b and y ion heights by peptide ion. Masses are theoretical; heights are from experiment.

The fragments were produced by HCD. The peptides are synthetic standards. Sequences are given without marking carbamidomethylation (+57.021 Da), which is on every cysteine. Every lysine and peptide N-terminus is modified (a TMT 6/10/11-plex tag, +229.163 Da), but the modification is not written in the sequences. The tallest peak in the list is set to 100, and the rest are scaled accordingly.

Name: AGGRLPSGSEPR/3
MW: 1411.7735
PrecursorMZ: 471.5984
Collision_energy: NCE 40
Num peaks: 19
175.119 46 y1
272.172 100 y2
286.179 25 b4 2+
301.207 6 b1
342.721 2 b5 2+
358.229 4 b2
365.180 4 y7 2+
415.250 9 b3
434.764 2 b7 2+
463.274 5 b8 2+
488.246 2 y4
506.790 9 b9 2+
545.268 8 y5
571.312 15 b10 2+
619.838 3 b11 2+
632.300 18 y6
729.353 28 y7
842.437 7 y8
1012.574 1 b9

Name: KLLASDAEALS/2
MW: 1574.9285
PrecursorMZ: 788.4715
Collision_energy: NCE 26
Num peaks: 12
219.134 1 y2
543.850 14 b6 2+
579.368 5 b7 2+
643.890 36 b8 2+
679.408 100 b9 2+
735.950 63 b10 2+
813.596 1 b3
884.633 1 b4
1086.692 1 b6
1157.729 1 b7
1286.772 3 b8
1357.809 3 b9

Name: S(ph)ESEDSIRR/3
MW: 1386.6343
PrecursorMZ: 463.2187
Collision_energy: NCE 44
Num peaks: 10
166.114 3 y2 2+
175.119 93 y1
222.656 4 y3 2+
266.172 100 y4 2+
323.685 16 y5 2+
331.220 4 y2
388.206 2 y6 2+
397.169 3 b1
431.723 14 y7 2+
531.336 3 y4

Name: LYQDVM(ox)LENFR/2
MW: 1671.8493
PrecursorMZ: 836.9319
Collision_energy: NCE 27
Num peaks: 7
175.119 33 y1
343.254 100 b1
436.230 50 y3
506.318 33 b2
749.403 83 b4
848.472 17 b5
924.461 33 y7

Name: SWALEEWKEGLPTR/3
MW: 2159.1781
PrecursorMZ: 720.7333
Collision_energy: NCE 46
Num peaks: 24
175.119 80 y1
276.167 6 y2
317.202 80 b1
373.219 42 y3
486.303 9 y4
503.282 63 b2
543.325 65 y5
574.319 100 b3
608.356 7 y8 2+
672.367 18 y6
672.877 2 y9 2+
687.403 45 b4
744.916 8 b8 2+
793.941 3 y11 2+
809.438 7 b9 2+
816.445 42 b5
829.459 4 y12 2+
837.948 5 b10 2+
945.488 32 b6
1029.625 6 y7
1131.567 6 b7
1215.705 6 y8
1344.747 3 y9
1473.790 5 y10

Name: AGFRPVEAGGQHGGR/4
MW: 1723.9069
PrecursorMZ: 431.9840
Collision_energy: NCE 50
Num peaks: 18
120.081 27 immonium F
175.119 52 y1
213.614 16 y4 2+
232.140 11 y2
289.162 100 y3
301.207 20 b1
331.203 12 b4 2+
358.229 38 b2
379.729 6 b5 2+
426.221 19 y4
429.263 9 b6 2+
493.785 12 b7 2+
505.297 23 b3
557.814 2 b9 2+
611.301 2 y6
668.322 3 y7
739.359 3 y8
868.402 1 y9

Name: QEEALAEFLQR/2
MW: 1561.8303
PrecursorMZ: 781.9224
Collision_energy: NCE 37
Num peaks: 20
175.119 65 y1
303.178 11 y2
358.229 43 b1
382.208 8 y6 2+
416.262 8 y3
487.271 35 b2
563.330 54 y4
616.314 46 b3
687.351 65 b4
692.373 8 y5
763.410 19 y6
800.435 65 b5
871.472 54 b6
876.494 16 y7
947.531 38 y8
1000.515 100 b7
1076.573 35 y9
1147.583 35 b8
1205.616 43 y10
1260.667 14 b9

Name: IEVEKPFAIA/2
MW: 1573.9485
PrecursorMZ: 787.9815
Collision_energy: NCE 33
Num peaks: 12
343.254 96 b1
472.297 29 b2
529.337 36 b5 2+
571.365 100 b3
651.397 35 b7 2+
686.916 81 b8 2+
700.408 18 b4
743.458 39 b9 2+
875.555 15 y6
1004.598 84 y7
1103.666 7 y8
1232.709 32 y9

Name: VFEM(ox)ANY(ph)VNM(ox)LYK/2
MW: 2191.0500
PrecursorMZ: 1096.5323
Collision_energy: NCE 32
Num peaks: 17
329.239 90 b1
376.276 100 y1
476.307 41 b2
539.339 60 y2
605.350 71 b3
652.423 24 y3
752.385 18 b4
799.459 8 y4
823.422 11 b5
913.501 22 y5
937.465 9 b6
1012.570 8 y6
1180.495 11 b7
1279.563 9 b8
1369.642 7 y8
1393.606 6 b9
1440.680 9 y9

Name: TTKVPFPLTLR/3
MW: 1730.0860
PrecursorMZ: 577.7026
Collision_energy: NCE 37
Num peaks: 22
175.119 66 y1
288.203 5 y2
331.218 9 b1
389.251 3 y3
395.265 38 b3 2+
432.266 4 b2
444.800 64 b4 2+
493.326 4 b5 2+
502.335 3 y4
566.860 100 b6 2+
599.388 28 y5
615.387 6 b7 2+
650.421 8 y9 2+
671.929 28 b8 2+
700.945 24 y10 2+
722.452 22 b9 2+
746.456 8 y6
778.994 20 b10 2+
843.509 89 y7
888.592 8 b4
942.577 12 y8
1132.713 5 b6

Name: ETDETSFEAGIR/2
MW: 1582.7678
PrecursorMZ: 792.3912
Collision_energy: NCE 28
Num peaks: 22
175.119 56 y1
288.203 3 y2
345.224 8 y3
359.213 58 b1
416.262 100 y4
460.260 13 b2
545.304 4 y5
575.287 99 b3
692.373 5 y6
704.330 26 b4
779.405 8 y7
805.378 13 b5
880.452 18 y8
892.410 15 b6
1009.495 53 y9
1039.478 9 b7
1124.522 9 y10
1168.521 38 b8
1225.570 18 y11
1239.558 10 b9
1296.579 14 b10
1409.663 12 b11

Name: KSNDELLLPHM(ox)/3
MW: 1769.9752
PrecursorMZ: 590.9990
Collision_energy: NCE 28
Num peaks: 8
166.053 10 y1
303.112 10 y2
400.165 38 y3
452.269 10 b4 2+
516.790 10 b5 2+
573.332 29 b6 2+
629.874 81 b7 2+
686.416 100 b8 2+